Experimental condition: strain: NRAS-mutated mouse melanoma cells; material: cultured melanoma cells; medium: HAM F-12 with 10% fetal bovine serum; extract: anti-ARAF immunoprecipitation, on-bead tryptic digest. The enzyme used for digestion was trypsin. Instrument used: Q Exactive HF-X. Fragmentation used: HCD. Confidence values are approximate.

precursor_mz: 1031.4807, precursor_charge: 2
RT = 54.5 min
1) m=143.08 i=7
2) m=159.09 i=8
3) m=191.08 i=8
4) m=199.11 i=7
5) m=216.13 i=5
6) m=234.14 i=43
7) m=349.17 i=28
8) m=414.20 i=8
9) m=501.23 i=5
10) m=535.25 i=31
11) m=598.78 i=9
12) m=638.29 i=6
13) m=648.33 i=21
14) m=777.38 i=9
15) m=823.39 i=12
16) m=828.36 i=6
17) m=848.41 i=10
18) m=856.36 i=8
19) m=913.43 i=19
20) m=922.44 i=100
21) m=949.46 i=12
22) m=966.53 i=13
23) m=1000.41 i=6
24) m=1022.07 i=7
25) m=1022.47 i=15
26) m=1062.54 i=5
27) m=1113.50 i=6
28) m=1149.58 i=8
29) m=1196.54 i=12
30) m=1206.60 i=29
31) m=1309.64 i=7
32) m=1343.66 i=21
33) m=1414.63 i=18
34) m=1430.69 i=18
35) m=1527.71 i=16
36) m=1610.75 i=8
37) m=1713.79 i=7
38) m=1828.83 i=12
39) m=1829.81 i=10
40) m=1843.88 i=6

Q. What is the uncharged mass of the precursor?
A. 2060.947 Da. Working: subtract the proton mass 1.00728 from the m/z, then multiply by 2.

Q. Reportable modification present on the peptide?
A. No, nothing to report.

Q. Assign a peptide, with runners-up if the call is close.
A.
  SMPTSQSHGSLTAELWDSK | 0.99

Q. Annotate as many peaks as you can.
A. 922.44 is y17(2+); 234.14 is y2; 535.25 is y4; 1206.60 is y11; 349.17 is y3; 648.33 is y5; 1343.66 is y12; 913.43 is y17-18(2+); 1430.69 is y13; 1414.63 is b14; 1527.71 is b15; 1022.47 is precursor-18(2+); 949.46 is y8; 1828.83 is b17; 1196.54 is b12-18; 823.39 is y15(2+); 848.41 is y7; 777.38 is y6; 856.36 is b8; 191.08 is a2; 159.09 is imm W; 414.20 is internal-PTSQ; 1149.58 is y10; 199.11 is internal-PT; 1713.79 is b16; 1843.88 is y17; 1113.50 is b11; 638.29 is internal-PTSQSH; 828.36 is a8; 1000.41 is b10; 216.13 is y2-18; 1062.54 is y9; 501.23 is internal-PTSQS

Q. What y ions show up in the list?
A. y2, y3, y4, y5, y6, y7, y8, y9, y10, y11, y12, y13, y15 and y17.

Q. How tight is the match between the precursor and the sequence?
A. The calculated m/z equals 1031.4809; accordingly, the error equals -0.2 ppm.

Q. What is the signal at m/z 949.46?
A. The ion observed at m/z 949.46 is y8. It represents the last 8 residues (TAELWDSK), charge 1+.

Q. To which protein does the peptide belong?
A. Protein PRRC2C (Prrc2c, Q3TLH4), residues 1929 to 1947.